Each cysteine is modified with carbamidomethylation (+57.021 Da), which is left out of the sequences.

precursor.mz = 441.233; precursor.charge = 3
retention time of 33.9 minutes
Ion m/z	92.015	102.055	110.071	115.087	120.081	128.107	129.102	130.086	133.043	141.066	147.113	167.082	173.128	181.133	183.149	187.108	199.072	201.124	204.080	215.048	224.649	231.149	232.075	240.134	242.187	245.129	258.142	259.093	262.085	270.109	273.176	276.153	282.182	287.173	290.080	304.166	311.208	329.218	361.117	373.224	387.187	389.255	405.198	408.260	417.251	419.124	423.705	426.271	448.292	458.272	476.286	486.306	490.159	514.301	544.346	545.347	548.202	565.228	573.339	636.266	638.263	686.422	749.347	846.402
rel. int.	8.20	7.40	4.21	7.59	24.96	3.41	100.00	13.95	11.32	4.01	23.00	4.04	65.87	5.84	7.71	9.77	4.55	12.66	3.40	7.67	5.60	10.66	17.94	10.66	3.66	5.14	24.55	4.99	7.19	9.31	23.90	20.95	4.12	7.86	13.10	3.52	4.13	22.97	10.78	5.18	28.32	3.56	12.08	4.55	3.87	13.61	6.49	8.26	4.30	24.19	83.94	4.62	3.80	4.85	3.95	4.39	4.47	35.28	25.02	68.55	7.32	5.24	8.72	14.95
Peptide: SLKFPLACEEK - almost certain, 99%
Chemical formula: C59H96N14O18S
Calculated mass: 1320.6748 Da
Cleavages seen: 9 of 10
Neutral mass: 1320.677 Da
Residues whose order the peaks leave open: S1-L2
Peak assignments:
147.113: y1
276.153: y2
405.198: y3
565.228: y4
636.266: y5
749.347: y6
846.402: y7
423.705: y7^2+
201.124: b2
329.218: b3
476.286: b4
573.339: b5
287.173: b5^2+
686.422: b6
129.102: y1-18
130.086: y1-17
258.142: y2-18
387.187: y3-18
548.202: y4-17
311.208: b3-18
458.272: b4-18
173.128: a2
448.292: a4
545.347: a5
204.080: int AC-28
232.075: int AC
242.187: int LK
245.129: int FP
259.093: int EE
262.085: int CE-28
282.182: int PLA
290.080: int CE
361.117: int ACE
373.224: int KFP
389.255: int LKF
419.124: int CEE
486.306: int LKFP
490.159: int ACEE
102.055: E immonium
120.081: F immonium
133.043: C(cam) immonium

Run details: Sample origin: Sus scrofa domesticus. Sample details: material: decellularized heart extracellular matrix hydrogel. The digest was prepared with trypsin. Mass spectrometer Q Exactive HF, fragmentation HCD.